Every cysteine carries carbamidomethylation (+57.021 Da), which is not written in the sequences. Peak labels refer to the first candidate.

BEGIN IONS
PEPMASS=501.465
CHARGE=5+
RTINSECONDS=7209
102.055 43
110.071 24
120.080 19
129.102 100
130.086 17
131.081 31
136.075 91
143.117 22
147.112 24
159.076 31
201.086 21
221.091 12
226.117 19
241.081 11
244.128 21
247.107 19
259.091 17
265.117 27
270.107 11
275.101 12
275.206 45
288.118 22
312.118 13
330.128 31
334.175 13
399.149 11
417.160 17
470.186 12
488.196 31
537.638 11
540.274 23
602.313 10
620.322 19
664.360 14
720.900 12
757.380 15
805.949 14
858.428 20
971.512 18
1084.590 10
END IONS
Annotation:
ion	m/z
imm E	102.055
imm H	110.071
y1-H2O	129.102
y1-NH3	130.086
a2	131.081
imm Y	136.075
y1	147.112
b2	159.076
internal AE	201.086
internal YG	221.091
internal EE-H2O	241.081
internal DK	244.128
internal EE	259.091
b3-H2O	270.107
y2	275.206
b3	288.118
internal AEE-H2O	312.118
internal AEE	330.128
internal YGL	334.175
b4-H2O	399.149
b4	417.160
b5-H2O	470.186
b5	488.196
y14^3	537.638
y5-H2O	602.313
y5	620.322
y11^2	664.360
y12^2	720.900
y6	757.380
y14^2	805.949
y7	858.428
y8	971.512
y9	1084.590
Match: SAEEALEYGLIDKILTHTEDKK - 99%
Calculated monoisotopic mass: 2502.2853 Da; Matched intensity: 85%; Bonds covered: 14 of 21; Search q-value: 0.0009; Protein: ATP-dependent Clp protease proteolytic subunit (clpP, P80244); Taxon: Bacillus subtilis; Neutral mass: 2502.289 Da

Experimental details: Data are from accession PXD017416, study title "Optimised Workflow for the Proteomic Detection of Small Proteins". In terms of species, the sample is from Bacillus subtilis subsp. subtilis str. 168. Proteins were subjected to digestion with trypsin. Fragmentation type: HCD.